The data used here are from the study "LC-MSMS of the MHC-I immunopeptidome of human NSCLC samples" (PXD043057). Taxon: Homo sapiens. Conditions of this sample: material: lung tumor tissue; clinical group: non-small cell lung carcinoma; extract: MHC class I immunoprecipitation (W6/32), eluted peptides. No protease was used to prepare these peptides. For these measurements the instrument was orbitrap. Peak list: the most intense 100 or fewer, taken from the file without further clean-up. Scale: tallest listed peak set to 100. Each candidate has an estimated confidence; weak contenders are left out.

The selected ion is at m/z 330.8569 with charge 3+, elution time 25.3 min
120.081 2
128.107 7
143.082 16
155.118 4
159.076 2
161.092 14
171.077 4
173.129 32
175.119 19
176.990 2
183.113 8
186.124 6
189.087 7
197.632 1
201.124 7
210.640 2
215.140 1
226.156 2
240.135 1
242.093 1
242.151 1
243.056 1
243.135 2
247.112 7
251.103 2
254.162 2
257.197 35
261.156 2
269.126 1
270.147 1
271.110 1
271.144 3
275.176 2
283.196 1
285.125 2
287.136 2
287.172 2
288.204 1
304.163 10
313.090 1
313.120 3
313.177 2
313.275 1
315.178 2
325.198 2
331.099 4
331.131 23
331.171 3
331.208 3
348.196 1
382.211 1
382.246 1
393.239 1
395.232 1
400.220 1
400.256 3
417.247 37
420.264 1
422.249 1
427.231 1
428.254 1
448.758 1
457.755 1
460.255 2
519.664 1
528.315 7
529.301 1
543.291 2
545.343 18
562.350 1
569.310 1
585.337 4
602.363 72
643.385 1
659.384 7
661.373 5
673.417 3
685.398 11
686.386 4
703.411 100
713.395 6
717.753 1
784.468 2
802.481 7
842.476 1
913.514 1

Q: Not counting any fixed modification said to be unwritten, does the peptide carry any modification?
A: The answer is no.

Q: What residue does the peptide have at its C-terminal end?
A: Arginine (R).

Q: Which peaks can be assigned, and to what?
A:
| m/z | ion |
|---|---|
| 159.076 | TG internal |
| 161.092 | a2 |
| 171.077 | b2-H2O |
| 173.129 | TV-CO internal |
| 175.119 | y1 |
| 183.113 | TV-H2O internal |
| 186.124 | GK internal |
| 189.087 | b2 |
| 201.124 | TV internal |
| 215.140 | LE-CO internal |
| 243.135 | LE internal |
| 270.147 | b3-H2O |
| 287.136 | y2-NH3 |
| 287.172 | TGK internal |
| 304.163 | y2 |
| 400.220 | y3-NH3 |
| 400.256 | TGKL internal |
| 417.247 | y3 |
| 428.254 | GKLE internal |
| 528.315 | y4-NH3 |
| 545.343 | y4 |
| 585.337 | y5-NH3 |
| 602.363 | y5 |
| 685.398 | y6-H2O |
| 686.386 | y6-NH3 |
| 703.411 | y6 |
| 784.468 | y7-H2O |
| 802.481 | y7 |

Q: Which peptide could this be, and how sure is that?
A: STVTGKLER (99%)

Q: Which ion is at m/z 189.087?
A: The identity of the m/z 189.087 peak is b2: the first 2 residues (ST), charge 1+.

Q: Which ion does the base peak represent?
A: The peak at m/z 703.411 is y6: the last 6 residues (TGKLER), charge 1+.

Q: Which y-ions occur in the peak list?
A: y1, y2, y3, y4, y5, y6 and y7.